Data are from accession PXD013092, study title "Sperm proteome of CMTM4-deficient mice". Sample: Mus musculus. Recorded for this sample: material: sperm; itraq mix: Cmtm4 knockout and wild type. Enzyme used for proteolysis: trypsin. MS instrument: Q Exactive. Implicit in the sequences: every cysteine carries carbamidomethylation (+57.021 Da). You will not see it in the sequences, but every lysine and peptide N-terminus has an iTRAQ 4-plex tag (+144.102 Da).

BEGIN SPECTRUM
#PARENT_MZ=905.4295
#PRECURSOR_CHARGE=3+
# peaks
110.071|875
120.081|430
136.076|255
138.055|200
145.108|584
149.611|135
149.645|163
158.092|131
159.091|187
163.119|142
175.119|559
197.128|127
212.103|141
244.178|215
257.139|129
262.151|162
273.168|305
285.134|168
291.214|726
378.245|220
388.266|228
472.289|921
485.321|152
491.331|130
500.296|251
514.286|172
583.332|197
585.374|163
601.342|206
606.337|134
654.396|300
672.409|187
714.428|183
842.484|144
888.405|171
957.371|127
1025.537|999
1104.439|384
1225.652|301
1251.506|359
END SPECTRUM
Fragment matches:
imm(H)	110.071
imm(F)	120.081
imm(Y)	136.076
tag ion	145.108
y(1)-17	158.092
y(1)	175.119
y(2)	262.151
b(1)	273.168
b(3)	500.296
b(4)-18	583.332
b(4)	601.342
b(5)	714.428
b(6)	842.484
y(7)	957.371
y(8)	1104.439
y(9)	1251.506
Candidates: {"QLNTIQNAEAVHFFCNYEESR": "99%"}
Modified residues: only the fixed ones
Molecular formula: C115[13C]3H176N33[15N]O38S
Mass error: -0.4 ppm
Bonds covered: 10 of 20
Source protein: 4-aminobutyrate aminotransferase, mitochondrial (Abat, P61922)
Organism: Mus musculus